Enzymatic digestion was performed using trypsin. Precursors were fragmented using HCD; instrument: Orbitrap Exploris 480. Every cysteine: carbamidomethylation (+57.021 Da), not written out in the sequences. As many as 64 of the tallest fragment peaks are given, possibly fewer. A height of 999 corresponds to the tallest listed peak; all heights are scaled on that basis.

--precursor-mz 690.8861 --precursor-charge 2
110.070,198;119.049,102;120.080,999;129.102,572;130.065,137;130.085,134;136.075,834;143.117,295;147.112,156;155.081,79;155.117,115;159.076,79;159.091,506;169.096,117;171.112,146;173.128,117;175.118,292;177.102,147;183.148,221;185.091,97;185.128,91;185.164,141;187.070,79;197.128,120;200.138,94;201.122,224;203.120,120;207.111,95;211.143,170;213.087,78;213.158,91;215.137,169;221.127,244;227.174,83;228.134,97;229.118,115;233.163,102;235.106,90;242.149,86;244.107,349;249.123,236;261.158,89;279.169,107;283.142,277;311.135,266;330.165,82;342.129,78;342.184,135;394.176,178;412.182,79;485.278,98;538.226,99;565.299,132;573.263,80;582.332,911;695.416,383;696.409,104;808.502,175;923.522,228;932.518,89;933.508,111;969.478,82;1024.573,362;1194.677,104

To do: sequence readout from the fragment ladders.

Precursor record: m/z 690.8861 | charge 2+ | neutral mass 1379.758 Da.

The y-ion series, read from the C-terminus, with a start of 19.018 (water plus a proton):
y1 175.118: +156.100 = R
y(n) 485.278: +310.160 = an unread stretch
y(n) 582.332: +97.054 = P
y(n) 695.416: +113.084 = L/I
y(n) 808.502: +113.086 = L/I
y(n) 923.522: +115.020 = D
y(n) 1024.573: +101.051 = T
y(n) 1194.677: +170.104 = a gap that could be A + V, or G + L/I
The gap from the last y ion to the whole peptide (MH+) is 186.09, which corresponds to W

b series from the N-terminal end, starting value H+ (1.007):
b2 244.107: +243.100 = a gap that could be D + Q, or E + N, or G + W
b(n) 573.263: +329.156 = an unread stretch

Across the two ladders, b 244.107 to the complement of y 1194.677: 57.01 = G
Across the two ladders, b 244.107 to the complement of y 1024.573: 113.09 = L/I

That gives WGLTDLLP{310.160}R; these steps do not settle the rest. Any L could be I.

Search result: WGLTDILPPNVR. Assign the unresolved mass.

310.160: PNV, 310.164 by calculation
The peptide's calculated mass is 1379.756 Da.

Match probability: 99%
Peak assignments: y1 at 175.118, y4 at 485.278, y5 at 582.332, y6 at 695.416, y7 at 808.502, y8 at 923.522, y9 at 1024.573, y11 at 1194.677, b2 at 244.107, b5 at 573.263, internal LTD at 330.165, immonium W at 159.091